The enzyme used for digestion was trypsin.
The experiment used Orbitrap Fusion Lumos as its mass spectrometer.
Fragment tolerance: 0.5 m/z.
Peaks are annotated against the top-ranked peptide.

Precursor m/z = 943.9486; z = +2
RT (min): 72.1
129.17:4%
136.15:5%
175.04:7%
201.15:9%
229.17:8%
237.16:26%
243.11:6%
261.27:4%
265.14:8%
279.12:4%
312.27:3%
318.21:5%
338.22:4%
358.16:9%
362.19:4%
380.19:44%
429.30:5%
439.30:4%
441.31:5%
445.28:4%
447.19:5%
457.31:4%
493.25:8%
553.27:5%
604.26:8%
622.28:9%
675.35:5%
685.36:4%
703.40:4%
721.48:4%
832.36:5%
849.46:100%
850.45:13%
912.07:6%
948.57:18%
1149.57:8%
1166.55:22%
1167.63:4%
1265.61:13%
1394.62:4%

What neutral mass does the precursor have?
1885.883 Da, i.e. (m/z − 1.00728) × 2.

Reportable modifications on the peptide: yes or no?
Yes, the peptide bears dioxidation on W7.

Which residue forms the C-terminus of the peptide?
Arginine, i.e. R.

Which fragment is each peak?
175.04: y1 | 338.22: y2 | 439.30: y3 | 553.27: y4 | 849.46: y7 | 948.57: y8 | 1166.55: y9 | 1265.61: y10 | 1394.62: y11 | 265.14: b2 | 380.19: b3 | 493.25: b4 | 622.28: b5 | 721.48: b6 | 832.36: y7-NH3 | 1149.57: y9-NH3 | 362.19: b3-H2O | 604.26: b5-H2O | 703.40: b6-H2O | 237.16: a2 | 136.15: Imm-Y | 850.45: y7 iso1 | 1167.63: y9 iso1

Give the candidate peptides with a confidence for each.
  TYDLEVW[+31.9898]VPAQNTYR	strong, 90%

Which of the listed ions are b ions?
b2, b3, b4, b5 and b6.

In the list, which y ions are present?
y1, y2, y3, y4, y7, y8, y9, y10 and y11.